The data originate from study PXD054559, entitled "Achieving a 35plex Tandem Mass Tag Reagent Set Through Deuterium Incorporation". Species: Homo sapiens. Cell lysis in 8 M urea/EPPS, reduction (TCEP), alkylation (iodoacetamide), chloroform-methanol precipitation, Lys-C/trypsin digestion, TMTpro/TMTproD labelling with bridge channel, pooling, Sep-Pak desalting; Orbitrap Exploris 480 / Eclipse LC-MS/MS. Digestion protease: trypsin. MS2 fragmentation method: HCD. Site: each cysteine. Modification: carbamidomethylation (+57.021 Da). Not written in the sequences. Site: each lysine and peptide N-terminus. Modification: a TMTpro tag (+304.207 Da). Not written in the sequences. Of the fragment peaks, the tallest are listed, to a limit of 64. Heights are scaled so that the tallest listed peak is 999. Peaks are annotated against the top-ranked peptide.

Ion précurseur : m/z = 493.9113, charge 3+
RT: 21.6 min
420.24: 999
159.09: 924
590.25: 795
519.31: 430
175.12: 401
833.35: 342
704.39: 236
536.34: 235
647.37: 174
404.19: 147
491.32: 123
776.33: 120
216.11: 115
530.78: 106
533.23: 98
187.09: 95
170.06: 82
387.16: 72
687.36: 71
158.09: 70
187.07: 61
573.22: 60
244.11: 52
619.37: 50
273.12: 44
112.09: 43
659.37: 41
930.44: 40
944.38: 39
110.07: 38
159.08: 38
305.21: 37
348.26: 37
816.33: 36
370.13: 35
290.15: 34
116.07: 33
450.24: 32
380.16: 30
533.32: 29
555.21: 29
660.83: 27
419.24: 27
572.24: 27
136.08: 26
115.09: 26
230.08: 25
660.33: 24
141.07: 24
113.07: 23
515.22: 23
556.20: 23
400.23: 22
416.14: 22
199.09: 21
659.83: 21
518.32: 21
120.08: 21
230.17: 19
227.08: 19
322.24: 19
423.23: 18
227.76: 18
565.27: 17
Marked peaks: 175.12 [y1] | 290.15 [y2] | 404.19 [y3] | 533.23 [y4] | 590.25 [y5] | 776.33 [y6] | 833.35 [y7] | 420.24 [b1] | 519.31 [b2] | 647.37 [b3] | 704.39 [b4] | 158.09 [y1-NH3] | 273.12 [y2-NH3] | 387.16 [y3-NH3] | 515.22 [y4-H2O] | 572.24 [y5-H2O] | 573.22 [y5-NH3] | 380.16 [y6-NH3++] | 816.33 [y7-NH3] | 944.38 [y8-NH3] | 687.36 [b4-NH3] | 491.32 [a2] | 619.37 [a3] | 159.08 [int GE-CO] | 187.07 [int GE] | 216.11 [int GW-CO] | 230.08 [int ND] | 244.11 [int GW] | 416.14 [int GEND] | 112.09 [imm R-NH3] | 159.09 [imm W] | 305.21 [cleaved tag]
Top hit: DVQGWGENDR - firm, 99%
Elemental formula: C56[13C]7H95N17[15N]2O22; Monoisotopic mass: 1478.7075 Da; Mass error: +3.1 ppm; Explained intensity: 82%; Cleavages seen: 9 of 9; Precursor neutral mass: 1478.712 Da; Residues the ladder does not order: none